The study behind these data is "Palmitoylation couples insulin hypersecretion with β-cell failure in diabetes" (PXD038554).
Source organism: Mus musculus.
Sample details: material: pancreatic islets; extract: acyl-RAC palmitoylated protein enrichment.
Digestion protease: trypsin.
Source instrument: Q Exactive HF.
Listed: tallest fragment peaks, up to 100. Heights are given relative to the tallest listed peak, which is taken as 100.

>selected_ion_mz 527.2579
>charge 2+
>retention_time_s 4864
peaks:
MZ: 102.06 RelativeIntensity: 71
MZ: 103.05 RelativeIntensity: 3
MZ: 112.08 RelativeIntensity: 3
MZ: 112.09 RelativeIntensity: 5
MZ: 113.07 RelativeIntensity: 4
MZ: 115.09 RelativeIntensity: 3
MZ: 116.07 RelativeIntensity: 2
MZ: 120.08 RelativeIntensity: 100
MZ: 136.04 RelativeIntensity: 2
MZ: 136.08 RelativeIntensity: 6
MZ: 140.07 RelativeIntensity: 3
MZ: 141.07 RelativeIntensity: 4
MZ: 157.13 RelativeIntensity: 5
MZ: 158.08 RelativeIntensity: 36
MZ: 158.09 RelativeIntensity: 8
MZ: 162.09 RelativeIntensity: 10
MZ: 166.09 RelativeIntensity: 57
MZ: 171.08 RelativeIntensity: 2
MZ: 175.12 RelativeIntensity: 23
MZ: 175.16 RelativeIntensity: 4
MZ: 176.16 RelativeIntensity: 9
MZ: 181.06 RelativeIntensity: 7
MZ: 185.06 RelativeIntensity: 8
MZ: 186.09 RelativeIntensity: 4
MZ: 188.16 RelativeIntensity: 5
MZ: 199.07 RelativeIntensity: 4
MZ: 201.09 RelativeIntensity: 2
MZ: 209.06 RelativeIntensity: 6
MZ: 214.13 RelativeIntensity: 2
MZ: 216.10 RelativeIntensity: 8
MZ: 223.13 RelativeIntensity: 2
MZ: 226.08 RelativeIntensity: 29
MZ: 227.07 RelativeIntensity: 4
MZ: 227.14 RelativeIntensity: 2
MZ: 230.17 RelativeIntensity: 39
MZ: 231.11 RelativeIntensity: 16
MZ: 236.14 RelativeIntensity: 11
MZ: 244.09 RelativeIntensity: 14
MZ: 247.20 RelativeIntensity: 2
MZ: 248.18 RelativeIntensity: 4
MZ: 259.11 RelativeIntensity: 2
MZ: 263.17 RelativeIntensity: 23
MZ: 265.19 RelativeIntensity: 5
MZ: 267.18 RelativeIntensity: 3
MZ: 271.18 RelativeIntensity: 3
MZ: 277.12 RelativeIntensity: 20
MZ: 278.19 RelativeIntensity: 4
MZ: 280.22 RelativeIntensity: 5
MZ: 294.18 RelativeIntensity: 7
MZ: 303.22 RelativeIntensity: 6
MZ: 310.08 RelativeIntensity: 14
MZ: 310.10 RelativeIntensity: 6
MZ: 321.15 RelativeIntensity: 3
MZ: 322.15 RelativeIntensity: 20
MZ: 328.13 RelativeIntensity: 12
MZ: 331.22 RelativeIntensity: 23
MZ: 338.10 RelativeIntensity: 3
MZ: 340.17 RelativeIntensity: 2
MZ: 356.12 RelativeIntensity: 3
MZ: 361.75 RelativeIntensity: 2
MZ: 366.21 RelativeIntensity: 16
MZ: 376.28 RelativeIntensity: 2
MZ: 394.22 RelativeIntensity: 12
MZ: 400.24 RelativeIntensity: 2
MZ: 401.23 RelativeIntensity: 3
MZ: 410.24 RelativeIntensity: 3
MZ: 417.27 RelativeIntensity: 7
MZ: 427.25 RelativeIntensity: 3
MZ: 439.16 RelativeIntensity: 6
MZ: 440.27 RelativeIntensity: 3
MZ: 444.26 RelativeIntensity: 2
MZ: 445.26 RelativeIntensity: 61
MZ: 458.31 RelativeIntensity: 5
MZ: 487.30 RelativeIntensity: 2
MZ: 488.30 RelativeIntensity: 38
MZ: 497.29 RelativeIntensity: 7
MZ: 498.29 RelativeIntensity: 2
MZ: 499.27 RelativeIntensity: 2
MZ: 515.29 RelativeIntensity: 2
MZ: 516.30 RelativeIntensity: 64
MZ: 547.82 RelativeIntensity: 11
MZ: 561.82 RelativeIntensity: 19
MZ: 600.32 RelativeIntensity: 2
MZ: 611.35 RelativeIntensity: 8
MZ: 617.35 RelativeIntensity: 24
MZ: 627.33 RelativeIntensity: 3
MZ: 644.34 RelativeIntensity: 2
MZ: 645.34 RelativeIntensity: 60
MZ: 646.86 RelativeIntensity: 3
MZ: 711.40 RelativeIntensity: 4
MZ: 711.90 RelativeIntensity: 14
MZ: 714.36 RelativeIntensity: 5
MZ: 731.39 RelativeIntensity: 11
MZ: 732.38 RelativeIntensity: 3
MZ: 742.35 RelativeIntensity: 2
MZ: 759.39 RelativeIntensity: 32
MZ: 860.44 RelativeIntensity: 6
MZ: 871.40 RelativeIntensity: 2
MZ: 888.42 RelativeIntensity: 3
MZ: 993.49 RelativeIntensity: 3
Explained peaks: 102.06 immonium E, 120.08 immonium F, 166.09 y1+, 201.09 internal AE, 216.10 internal EN-CO, 226.08 internal EN-H2O, 230.17 tag ion, 244.09 internal EN, 277.12 y2-H2O+, 303.22 a1+, 331.22 b1+, 417.27 a2+, 427.25 b2-H2O+, 445.26 b2+, 488.30 a3+, 498.29 b3-H2O+, 499.27 b3-NH3+, 516.30 b3+, 617.35 a4+, 627.33 b4-H2O+, 645.34 b4+, 731.39 a5+, 742.35 b5-NH3+, 759.39 b5+, 860.44 a6+, 871.40 b6-NH3+, 888.42 b6+
Candidate peptides:
  [+229.1629]-TNAENEF, probability 98%
Chemical formula: C42[13C]4H69N10[15N]O17; Calculated mass: 1052.4977 Da; Share of listed intensity explained: 60%; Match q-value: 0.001; Neutral mass: 1052.501 Da; Termini: one end was not made by the enzyme